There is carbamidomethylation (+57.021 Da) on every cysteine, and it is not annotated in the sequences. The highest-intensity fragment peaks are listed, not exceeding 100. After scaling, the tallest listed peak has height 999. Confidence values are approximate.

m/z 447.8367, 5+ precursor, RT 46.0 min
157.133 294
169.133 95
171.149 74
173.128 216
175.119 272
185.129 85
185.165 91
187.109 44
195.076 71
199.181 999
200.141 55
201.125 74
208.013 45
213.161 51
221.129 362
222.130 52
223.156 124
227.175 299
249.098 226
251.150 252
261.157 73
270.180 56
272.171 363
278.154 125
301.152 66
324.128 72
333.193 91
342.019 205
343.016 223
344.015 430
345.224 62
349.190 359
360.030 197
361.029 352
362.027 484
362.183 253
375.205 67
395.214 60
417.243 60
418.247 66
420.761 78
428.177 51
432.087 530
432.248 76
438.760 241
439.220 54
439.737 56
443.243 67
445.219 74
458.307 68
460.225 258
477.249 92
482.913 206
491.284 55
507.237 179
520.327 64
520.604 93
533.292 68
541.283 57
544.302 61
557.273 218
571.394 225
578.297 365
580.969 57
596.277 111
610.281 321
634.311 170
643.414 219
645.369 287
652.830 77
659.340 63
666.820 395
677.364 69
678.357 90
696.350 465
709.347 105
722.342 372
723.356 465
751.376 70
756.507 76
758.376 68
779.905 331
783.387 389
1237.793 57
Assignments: 199.181 = a2, 227.175 = b2, 278.154 = y2, 301.152 = internal-TQA, 349.190 = y3, 460.225 = y4-NH3, 477.249 = y4, 578.297 = y5, 652.830 = y11-H2O(2+), 677.364 = y6, 723.356 = b12(2+), 779.905 = b13(2+)
ID: LLASEKDRHEHELVTQAMK
Conf.: high
Modified residues: none | Formula: C95H159N29O31S | Calculated mass: 2234.1478 Da | Share of listed intensity explained: 23% | Observed mass: 2234.147 Da

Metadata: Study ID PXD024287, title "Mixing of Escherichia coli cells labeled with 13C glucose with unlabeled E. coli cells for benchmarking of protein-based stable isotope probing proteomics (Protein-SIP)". Species of origin: Escherichia coli. Conditions of this sample: strain: K-12; material: cell pellet; medium: M9 minimal medium with glucose. The proteins underwent trypsin digestion. Data were collected with HCD fragmentation on Q Exactive Plus.